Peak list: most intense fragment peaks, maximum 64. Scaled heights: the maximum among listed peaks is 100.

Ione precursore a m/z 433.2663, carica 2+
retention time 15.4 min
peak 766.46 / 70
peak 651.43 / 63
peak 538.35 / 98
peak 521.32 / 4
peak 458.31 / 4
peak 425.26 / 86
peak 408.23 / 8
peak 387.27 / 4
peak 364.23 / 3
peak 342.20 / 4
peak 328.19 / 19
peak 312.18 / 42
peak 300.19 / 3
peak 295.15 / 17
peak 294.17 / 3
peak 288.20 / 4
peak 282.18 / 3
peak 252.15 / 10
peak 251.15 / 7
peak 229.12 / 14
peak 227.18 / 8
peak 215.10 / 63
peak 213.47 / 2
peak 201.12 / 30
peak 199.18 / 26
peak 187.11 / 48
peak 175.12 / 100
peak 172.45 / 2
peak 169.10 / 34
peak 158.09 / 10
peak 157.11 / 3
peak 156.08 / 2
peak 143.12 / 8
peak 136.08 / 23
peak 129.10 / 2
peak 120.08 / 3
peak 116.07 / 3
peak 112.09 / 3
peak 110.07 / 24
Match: VDILLHR
Reliability: 99%
Alternative assignments: nothing close
Modifications: none
Explained intensity: 88%
Bonds covered: 6 of 6
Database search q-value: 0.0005
Peak identities: 175.12 = y1 +R; 312.18 = y2 +H; 425.26 = y3 +L; 538.35 = y4 +L; 651.43 = y5 +I; 766.46 = y6 +D; 215.10 = b2 +VD; 328.19 = b3 +I; 157.11 = y1-18; 158.09 = y1-17; 294.17 = y2-18; 295.15 = y2-17; 408.23 = y3-17; 521.32 = y4-17; 187.11 = a2; 300.19 = a3; 199.18 = internal-IL-28; 201.12 = internal-DI-28; 227.18 = internal-IL; 229.12 = internal-DI; 251.15 = internal-LH; 342.20 = internal-DIL; 364.23 = internal-LLH; 110.07 = H immonium; 112.09 = R-17 immonium

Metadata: The digestion used trypsin. The experiment used Q Exactive as its mass spectrometer.